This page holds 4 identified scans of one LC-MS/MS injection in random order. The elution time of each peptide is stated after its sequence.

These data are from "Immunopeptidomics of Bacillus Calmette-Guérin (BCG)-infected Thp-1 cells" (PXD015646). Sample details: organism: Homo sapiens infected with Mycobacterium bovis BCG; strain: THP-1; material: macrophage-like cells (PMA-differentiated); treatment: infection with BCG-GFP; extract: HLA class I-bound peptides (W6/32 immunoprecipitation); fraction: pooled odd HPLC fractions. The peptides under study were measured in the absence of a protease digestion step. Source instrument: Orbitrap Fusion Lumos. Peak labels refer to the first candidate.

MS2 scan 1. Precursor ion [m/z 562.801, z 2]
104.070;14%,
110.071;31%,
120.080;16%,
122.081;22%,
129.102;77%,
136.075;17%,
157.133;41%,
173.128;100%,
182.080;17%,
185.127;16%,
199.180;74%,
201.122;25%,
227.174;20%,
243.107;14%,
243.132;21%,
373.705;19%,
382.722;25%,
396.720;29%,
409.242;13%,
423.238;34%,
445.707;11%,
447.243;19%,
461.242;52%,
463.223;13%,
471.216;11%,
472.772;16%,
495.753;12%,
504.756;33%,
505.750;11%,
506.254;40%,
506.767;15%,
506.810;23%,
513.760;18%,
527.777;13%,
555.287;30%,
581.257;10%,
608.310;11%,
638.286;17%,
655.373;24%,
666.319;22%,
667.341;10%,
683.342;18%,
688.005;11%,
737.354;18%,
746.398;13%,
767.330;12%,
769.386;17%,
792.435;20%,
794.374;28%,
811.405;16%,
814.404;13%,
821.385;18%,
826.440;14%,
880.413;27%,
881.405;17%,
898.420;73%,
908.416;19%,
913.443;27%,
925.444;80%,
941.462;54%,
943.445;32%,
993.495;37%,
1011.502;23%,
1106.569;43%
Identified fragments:
* 769.386 = y6
* 898.420 = y7
* 1011.502 = y8
* 506.254 = y8(2+)
* 227.174 = b2
* 608.310 = b5
* 993.495 = b8
* 243.132 = y2-H2O
* 880.413 = y7-H2O
* 881.405 = y7-NH3
* 199.180 = a2
* 110.071 = imm H
Proposed sequence: LIEDHQKEL
Reliability: 99%
RT: 32.5 min

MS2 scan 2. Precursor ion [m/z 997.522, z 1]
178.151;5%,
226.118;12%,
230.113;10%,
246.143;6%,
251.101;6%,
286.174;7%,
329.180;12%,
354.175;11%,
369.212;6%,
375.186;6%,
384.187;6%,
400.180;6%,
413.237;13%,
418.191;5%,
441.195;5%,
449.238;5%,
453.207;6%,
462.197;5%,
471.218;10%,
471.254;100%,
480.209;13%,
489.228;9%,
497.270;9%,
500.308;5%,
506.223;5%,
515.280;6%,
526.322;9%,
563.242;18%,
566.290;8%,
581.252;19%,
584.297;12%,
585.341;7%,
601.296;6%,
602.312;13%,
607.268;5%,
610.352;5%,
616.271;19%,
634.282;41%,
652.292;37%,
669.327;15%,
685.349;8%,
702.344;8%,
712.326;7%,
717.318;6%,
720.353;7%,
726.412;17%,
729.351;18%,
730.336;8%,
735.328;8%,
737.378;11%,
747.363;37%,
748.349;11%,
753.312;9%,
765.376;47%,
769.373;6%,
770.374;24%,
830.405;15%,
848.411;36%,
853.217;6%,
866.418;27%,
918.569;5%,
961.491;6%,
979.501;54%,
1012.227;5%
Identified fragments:
* 251.101 = b2
* 480.209 = b4
* 581.252 = b5
* 652.292 = b6
* 765.376 = b7
* 866.418 = b8
* 500.308 = y5-H2O
* 462.197 = b4-H2O
* 563.242 = b5-H2O
* 634.282 = b6-H2O
* 747.363 = b7-H2O
* 748.349 = b7-NH3
* 848.411 = b8-H2O
* 737.378 = a7
* 979.501 = precursor-H2O
* 230.113 = int TQ
* 286.174 = int TAL
* 418.191 = int STQT
Proposed sequence: YSTQTALTL
Reliability: 99%
RT: 67.2 min

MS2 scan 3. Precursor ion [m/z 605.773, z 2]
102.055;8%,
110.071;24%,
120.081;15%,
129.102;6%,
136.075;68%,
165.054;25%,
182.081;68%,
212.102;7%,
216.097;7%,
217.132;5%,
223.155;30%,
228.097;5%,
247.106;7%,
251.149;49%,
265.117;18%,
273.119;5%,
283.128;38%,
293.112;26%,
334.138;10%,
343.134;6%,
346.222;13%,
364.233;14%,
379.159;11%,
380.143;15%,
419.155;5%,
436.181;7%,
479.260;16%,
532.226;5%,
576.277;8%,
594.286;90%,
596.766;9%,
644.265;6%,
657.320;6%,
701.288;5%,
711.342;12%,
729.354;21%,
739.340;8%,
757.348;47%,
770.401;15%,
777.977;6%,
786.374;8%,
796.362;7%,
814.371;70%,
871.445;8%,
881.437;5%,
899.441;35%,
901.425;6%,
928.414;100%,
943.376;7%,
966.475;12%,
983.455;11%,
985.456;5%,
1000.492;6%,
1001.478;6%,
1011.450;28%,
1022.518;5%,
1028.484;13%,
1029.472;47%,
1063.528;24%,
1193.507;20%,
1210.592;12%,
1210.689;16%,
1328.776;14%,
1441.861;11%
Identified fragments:
* 182.081 = y1
* 283.128 = y2
* 251.149 = b2
* 364.233 = b3
* 479.260 = b4
* 594.286 = b5
* 757.348 = b6
* 814.371 = b7
* 928.414 = b8
* 265.117 = y2-H2O
* 379.159 = y3-H2O
* 380.143 = y3-NH3
* 436.181 = y4-H2O
* 346.222 = b3-H2O
* 576.277 = b5-H2O
* 739.340 = b6-H2O
* 796.362 = b7-H2O
* 1011.450 = b9-H2O
* 223.155 = a2
* 729.354 = a6
* 786.374 = a7
* 596.766 = precursor-H2O(2+)
* 216.097 = int NT
* 273.119 = int GNT
* 110.071 = imm H
* 136.075 = imm Y
Proposed sequence: HLIDDYGNTY
Reliability: 99%
RT: 53.5 min

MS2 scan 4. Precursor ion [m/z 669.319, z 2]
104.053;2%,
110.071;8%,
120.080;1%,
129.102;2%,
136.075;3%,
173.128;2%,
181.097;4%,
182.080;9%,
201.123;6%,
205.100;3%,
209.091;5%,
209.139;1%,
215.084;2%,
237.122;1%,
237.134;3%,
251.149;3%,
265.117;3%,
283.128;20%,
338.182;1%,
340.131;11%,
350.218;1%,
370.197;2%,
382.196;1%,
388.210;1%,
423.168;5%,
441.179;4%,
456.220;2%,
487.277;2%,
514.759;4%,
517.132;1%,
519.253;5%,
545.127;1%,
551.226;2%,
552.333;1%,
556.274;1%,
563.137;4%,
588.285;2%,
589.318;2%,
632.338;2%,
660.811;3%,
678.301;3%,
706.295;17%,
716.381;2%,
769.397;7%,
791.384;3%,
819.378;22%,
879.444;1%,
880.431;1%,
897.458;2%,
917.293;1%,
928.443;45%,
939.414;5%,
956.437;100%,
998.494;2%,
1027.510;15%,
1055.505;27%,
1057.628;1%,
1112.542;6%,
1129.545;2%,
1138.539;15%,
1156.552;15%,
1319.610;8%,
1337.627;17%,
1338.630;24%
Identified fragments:
* 182.080 = y1
* 283.128 = y2
* 382.196 = y3
* 519.253 = y4
* 632.338 = y5
* 769.397 = y6
* 897.458 = y7
* 998.494 = y8
* 1129.545 = y9
* 209.091 = b2
* 340.131 = b3
* 441.179 = b4
* 706.295 = b6
* 819.378 = b7
* 956.437 = b8
* 1055.505 = b9
* 1156.552 = b10
* 265.117 = y2-H2O
* 879.444 = y7-H2O
* 880.431 = y7-NH3
* 556.274 = y9-H2O(2+)
* 423.168 = b4-H2O
* 551.226 = b5-H2O
* 939.414 = b8-NH3
* 1138.539 = b10-H2O
* 181.097 = a2
* 678.301 = a6
* 791.384 = a7
* 928.443 = a8
* 1027.510 = a9
* 1337.627 = precursor
* 173.128 = int VT-CO
* 201.123 = int VT
* 209.139 = int HV-CO
* 237.134 = int HV
* 251.149 = int HL
* 338.182 = int HVT
* 350.218 = int LHV
* 388.210 = int HLH
* 487.277 = int HLHV
* 104.053 = imm M
* 110.071 = imm H
* 136.075 = imm Y
* 1338.630 = precursor M+1
Proposed sequence: (-17.03)-QPMTQHLHVTY
Reliability: 99%
RT: 56.4 min